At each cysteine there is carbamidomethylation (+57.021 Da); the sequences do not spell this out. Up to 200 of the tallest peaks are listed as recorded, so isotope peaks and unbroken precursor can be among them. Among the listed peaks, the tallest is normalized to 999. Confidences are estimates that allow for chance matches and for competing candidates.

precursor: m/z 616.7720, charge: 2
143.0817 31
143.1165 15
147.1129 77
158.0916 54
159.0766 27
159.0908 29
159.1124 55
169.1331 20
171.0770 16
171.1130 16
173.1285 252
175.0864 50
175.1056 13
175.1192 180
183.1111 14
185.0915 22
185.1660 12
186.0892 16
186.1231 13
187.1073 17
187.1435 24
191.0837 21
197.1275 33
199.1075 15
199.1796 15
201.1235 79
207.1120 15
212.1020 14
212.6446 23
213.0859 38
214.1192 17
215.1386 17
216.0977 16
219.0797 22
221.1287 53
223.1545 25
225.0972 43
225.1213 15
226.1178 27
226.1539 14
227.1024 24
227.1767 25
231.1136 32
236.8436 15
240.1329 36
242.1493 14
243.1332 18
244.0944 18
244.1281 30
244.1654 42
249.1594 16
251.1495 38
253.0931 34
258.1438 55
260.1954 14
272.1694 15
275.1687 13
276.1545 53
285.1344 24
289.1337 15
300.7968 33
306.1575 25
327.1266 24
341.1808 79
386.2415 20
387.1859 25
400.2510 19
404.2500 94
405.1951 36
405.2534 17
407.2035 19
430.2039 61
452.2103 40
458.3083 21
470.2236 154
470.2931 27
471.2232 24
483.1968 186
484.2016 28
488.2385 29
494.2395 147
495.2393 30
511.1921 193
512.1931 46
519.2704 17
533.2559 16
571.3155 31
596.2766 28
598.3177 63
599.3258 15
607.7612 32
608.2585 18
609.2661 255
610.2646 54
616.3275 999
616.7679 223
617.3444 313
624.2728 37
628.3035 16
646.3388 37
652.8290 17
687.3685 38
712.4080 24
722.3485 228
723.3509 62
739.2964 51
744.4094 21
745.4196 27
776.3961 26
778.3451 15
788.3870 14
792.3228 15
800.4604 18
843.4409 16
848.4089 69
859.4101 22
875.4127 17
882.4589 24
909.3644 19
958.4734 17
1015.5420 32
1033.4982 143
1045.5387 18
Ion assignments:
m/z 175.12: y1 +R
m/z 306.16: y2 +M
m/z 407.20: y3 +T
m/z 494.24: y4 +S
m/z 609.27: y5 +D
m/z 722.35: y6 +L
m/z 859.41: y7 +H
m/z 430.20: y7++
m/z 511.19: b4
m/z 624.27: b5 +L
m/z 739.30: b6 +D
m/z 158.09: y1-NH3
m/z 289.13: y2-NH3
m/z 909.36: b8-H2O
m/z 231.11: a2
m/z 483.20: a4
m/z 596.28: a5
m/z 607.76: p-H2O++
m/z 616.77: p++
m/z 484.20: a4 isotope
m/z 495.24: y4 isotope
m/z 512.19: b4 isotope
m/z 608.26: p-H2O++ isotope
m/z 610.26: y5 isotope
m/z 723.35: y6 isotope
Rank 1: (-17.03)-QFDHLDSTMR
ID confidence: almost certain, 99%
Lower-ranked matches: none in contention
Mods: cyclisation to pyroglutamate on the N-terminus; Formula: C52H77N15O18S; Calculated mass: 1231.5292 Da; Intensity explained: 32%; Cleavages seen: 7 of 9; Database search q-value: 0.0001; Protein's organism: Rattus norvegicus; Precursor neutral mass: 1231.529 Da

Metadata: Origin (species): Rattus norvegicus. Recorded for this sample: strain: Sprague-Dawley; material: liver; treatment: disulfiram; dose: 100 mg/kg body weight; medium: standard diet; time: 12 weeks. Digestion protease: trypsin. Instrument = Q Exactive; fragmentation = HCD.